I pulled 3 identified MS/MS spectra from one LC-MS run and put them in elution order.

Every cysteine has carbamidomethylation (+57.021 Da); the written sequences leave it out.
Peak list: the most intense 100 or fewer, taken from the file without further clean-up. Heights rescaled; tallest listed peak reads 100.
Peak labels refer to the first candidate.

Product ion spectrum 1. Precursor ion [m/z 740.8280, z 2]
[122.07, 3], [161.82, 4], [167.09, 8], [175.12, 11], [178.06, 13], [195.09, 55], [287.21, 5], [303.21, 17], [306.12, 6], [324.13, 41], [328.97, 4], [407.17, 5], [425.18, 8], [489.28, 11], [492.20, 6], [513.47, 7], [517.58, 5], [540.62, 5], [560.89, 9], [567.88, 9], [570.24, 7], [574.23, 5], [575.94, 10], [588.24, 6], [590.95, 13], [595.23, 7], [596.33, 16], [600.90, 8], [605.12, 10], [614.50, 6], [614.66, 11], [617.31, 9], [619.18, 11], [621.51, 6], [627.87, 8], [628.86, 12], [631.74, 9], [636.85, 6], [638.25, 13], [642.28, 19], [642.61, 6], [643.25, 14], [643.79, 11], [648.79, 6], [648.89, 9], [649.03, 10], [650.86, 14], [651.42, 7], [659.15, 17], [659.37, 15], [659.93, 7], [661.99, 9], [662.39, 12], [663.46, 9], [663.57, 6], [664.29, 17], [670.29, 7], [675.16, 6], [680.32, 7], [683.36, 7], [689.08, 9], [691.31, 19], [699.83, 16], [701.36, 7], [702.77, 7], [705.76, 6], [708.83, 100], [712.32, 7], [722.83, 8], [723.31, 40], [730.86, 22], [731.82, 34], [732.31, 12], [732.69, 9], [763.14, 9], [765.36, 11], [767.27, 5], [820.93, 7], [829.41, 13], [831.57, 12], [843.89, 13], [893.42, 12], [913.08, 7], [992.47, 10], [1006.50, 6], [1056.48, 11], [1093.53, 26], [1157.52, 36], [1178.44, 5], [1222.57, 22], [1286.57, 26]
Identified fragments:
175.12: y1+ +R
303.21: y2+ +K
489.28: y4+ +GE
765.36: y6+ +M(+15.99)E
893.42: y7+ +Q
1056.48: y8+ +Y
1157.52: y9+ +T
1286.57: y10+ +E
643.79: y10++
712.32: y11++ +H
195.09: b2+ +GH
324.13: b3+ +E
425.18: b4+ +T
588.24: b5+ +Y
1178.44: b10+
701.36: y6-CH4SO+
829.41: y7-CH4SO+
992.47: y8-CH4SO+
1093.53: y9-CH4SO+
1222.57: y10-CH4SO+
680.32: y11-CH4SO++
306.12: b3-H2O+
407.17: b4-H2O+
167.09: a2+
708.83: parent-CH4SO++
731.82: parent-H2O++
732.31: parent-NH3++
Call: GHETYQM(+15.99)EGEKR
P(correct): 99%
Competing matches: -
PTMs: oxidation on M7 | Intensity explained: 45% | Cleavages seen: 9 of 11

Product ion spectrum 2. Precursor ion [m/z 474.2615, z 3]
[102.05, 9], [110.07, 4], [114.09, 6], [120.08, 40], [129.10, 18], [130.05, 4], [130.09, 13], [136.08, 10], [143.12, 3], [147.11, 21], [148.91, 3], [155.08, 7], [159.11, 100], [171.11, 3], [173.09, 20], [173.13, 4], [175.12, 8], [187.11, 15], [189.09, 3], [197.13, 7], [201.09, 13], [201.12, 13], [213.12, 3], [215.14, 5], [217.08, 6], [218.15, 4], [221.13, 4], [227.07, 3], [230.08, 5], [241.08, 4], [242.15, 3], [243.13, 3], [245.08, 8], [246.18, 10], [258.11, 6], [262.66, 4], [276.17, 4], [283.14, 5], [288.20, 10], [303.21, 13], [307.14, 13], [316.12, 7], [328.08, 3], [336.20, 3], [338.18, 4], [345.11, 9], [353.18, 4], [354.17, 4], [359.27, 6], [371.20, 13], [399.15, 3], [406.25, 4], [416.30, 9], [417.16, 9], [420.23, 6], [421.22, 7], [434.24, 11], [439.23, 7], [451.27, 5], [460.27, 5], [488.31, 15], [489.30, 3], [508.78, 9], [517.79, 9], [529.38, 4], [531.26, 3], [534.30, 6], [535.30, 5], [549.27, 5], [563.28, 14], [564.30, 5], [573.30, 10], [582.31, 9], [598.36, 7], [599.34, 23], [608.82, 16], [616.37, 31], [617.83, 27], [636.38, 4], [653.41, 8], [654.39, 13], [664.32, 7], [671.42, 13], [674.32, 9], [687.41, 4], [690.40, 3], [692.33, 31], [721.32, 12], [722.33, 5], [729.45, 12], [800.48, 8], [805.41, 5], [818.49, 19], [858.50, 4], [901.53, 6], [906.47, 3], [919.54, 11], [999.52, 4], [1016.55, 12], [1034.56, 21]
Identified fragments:
147.11: y1+ +K
246.18: y2+ +V
359.27: y3+ +L
488.31: y4+ +E
616.37: y5+ +Q
729.45: y6+ +I
858.50: y7+ +E
573.30: y10++ +SAE
276.17: b2+ +KF
434.24: b4+ +SA
563.28: b5+ +E
692.33: b6+ +E
805.41: b7+ +I
129.10: y1-H2O+
130.09: y1-NH3+
598.36: y5-H2O+
599.34: y5-NH3+
564.30: y10-H2O++
674.32: b6-H2O+
406.25: a4+
353.18: int EIQ-H2O
371.20: int EIQ
417.16: int SAEE
102.05: immonium E
120.08: immonium F
Call: KFSAEEIQELVK
P(correct): 99%
Competing matches: -
PTMs: none | Intensity explained: 33% | Cleavages seen: 9 of 11

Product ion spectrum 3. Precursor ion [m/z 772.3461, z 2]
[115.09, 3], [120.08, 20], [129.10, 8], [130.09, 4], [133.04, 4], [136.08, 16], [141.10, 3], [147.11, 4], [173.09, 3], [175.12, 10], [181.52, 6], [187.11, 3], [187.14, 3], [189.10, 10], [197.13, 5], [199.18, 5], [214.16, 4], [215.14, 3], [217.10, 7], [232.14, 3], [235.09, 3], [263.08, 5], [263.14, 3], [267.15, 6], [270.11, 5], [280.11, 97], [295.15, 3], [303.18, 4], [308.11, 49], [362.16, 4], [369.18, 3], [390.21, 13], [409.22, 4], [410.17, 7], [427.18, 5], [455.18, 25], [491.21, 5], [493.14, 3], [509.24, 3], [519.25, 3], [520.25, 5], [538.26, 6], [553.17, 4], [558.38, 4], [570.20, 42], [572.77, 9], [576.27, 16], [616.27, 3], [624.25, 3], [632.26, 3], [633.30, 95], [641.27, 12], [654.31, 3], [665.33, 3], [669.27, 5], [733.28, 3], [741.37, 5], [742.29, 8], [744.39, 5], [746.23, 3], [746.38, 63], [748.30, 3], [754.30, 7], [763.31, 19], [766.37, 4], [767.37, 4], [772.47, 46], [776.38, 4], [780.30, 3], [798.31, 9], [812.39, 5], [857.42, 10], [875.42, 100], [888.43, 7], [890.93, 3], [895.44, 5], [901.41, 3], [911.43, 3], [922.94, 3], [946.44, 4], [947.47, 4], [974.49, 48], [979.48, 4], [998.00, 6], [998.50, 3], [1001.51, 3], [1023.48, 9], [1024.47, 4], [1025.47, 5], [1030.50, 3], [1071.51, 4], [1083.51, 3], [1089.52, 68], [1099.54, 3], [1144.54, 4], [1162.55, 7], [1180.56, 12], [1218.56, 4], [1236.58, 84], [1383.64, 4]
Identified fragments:
175.12: y1+ +R
232.14: y2+ +G
303.18: y3+ +A
390.21: y4+ +S
519.25: y5+ +E
576.27: y6+ +G
633.30: y7+ +G
746.38: y8+ +I
875.42: y9+ +E
974.49: y10+ +V
1089.52: y11+ +D
1236.58: y12+ +F
1383.64: y13+ +F
308.11: b2+ +CF
455.18: b3+ +F
570.20: b4+ +D
669.27: b5+ +V
798.31: b6+ +E
616.27: y7-NH3+
857.42: y9-H2O+
1071.51: y11-H2O+
1218.56: y12-H2O+
780.30: b6-H2O+
133.04: a1+
280.11: a2+
427.18: a3+
267.15: int FF-CO
295.15: int FF
410.17: int FFD
491.21: int FDVE
509.24: int FFDV
120.08: immonium F
Call: CFFDVEIGGESAGR
P(correct): 99%
Competing matches: -
PTMs: only the fixed ones | Intensity explained: 68% | Cleavages seen: 13 of 13

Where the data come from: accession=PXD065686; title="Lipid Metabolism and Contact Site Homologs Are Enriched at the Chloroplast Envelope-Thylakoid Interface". organism=Lathyrus oleraceus. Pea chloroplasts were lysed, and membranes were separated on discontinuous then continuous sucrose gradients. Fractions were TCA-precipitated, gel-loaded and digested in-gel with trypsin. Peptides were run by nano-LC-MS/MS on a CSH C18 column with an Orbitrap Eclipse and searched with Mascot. Recorded for this sample: material: chloroplast membrane fraction; extract: sucrose gradient membrane fraction, in-gel tryptic digest. Digestion was done with trypsin. Measurements were performed with Orbitrap Eclipse as the instrument.